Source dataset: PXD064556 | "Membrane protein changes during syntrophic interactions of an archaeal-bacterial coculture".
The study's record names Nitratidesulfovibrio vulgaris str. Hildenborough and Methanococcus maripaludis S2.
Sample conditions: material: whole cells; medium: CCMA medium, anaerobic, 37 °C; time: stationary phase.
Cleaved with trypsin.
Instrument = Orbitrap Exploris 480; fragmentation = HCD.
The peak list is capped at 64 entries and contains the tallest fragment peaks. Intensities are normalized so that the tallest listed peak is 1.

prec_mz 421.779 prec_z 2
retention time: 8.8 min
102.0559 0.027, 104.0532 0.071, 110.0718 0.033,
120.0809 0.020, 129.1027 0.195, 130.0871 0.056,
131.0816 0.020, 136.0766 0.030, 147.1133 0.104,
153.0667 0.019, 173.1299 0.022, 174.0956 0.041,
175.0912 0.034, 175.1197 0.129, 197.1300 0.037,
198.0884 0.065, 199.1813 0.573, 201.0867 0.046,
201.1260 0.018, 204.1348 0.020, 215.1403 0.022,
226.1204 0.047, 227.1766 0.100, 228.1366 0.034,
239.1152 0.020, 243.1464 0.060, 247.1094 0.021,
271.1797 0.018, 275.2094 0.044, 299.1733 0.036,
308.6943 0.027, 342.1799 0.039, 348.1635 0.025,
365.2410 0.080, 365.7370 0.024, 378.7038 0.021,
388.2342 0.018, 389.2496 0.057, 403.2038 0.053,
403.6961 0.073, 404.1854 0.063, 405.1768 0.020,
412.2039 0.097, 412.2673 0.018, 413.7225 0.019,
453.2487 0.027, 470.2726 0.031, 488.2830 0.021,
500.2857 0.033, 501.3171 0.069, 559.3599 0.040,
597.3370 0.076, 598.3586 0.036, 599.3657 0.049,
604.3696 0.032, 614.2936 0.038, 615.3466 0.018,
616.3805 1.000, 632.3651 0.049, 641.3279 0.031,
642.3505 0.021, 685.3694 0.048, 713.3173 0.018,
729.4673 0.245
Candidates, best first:
1) IIGGINKK (prob. 99%)
Modified residues: none
Formula: C38H71N11O10
Calculated monoisotopic mass: 841.5385 Da
Explained intensity: 59%
Taxon: Methanococcus maripaludis
Neutral mass: 841.543 Da
Residues the ladder does not order: G4-I5
Peak assignments: y1-H2O+ 129.1027; y1-NH3+ 130.0871; y1+ 147.1133; a2+ 199.1813; b2+ 227.1766; int(IN) 228.1366; int(NK) 243.1464; y2+ 275.2094; y6++ 308.6943; int(GGIN) 342.1799; y7++ 365.2410; y3+ 389.2496; y5+ 559.3599; y6+ 616.3805; y7+ 729.4673